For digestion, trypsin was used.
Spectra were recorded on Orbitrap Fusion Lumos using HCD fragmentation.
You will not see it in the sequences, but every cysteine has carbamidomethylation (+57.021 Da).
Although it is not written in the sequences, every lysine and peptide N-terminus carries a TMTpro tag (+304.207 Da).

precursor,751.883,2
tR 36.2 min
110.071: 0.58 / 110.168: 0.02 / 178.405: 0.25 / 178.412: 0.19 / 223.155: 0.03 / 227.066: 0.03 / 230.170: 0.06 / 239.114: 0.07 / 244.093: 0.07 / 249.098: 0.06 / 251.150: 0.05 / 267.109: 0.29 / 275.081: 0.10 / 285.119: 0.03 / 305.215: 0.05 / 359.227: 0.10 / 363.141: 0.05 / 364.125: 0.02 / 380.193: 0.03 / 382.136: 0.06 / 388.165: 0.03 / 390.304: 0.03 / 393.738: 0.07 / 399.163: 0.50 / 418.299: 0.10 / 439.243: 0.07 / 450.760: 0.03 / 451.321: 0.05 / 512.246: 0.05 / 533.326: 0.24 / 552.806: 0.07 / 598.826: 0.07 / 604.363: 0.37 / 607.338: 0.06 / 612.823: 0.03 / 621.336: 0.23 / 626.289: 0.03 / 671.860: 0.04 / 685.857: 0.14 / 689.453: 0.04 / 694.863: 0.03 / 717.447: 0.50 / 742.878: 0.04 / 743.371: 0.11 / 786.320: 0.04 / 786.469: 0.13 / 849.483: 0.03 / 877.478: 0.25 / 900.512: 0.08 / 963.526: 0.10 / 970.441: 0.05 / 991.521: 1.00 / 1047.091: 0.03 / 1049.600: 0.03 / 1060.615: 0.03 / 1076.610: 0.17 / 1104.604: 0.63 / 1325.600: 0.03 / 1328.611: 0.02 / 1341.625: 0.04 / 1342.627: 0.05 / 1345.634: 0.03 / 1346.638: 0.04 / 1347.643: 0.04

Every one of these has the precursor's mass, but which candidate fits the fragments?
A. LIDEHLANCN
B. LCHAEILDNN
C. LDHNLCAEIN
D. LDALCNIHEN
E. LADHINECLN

Best fit: D
Matched ions (b and y): 2 for A, 2 for B, 4 for C, 14 for D and 3 for E.

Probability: 99%
Interpreted peaks: 399.163: y3+, 512.246: y4+, 626.289: y5+, 786.320: y6+, 970.441: y8+, 418.299: b1+, 533.326: b2+, 604.363: b3+, 717.447: b4+, 877.478: b5+, 991.521: b6+, 1104.604: b7+, 621.336: b8++, 685.857: b9++, 244.093: y2-H2O+, 382.136: y3-NH3+, 612.823: b8-NH3++, 390.304: a1+, 689.453: a4+, 849.483: a5+, 963.526: a6+, 1076.610: a7+, 742.878: prec-H2O++, 743.371: prec-NH3++, 223.155: internal IH-CO, 239.114: internal HE-CO, 249.098: internal HE-H2O, 251.150: internal IH, 267.109: internal HE, 275.081: internal CN, 380.193: internal IHE, 388.165: internal LCN, 110.071: immonium H, 305.215: tag ion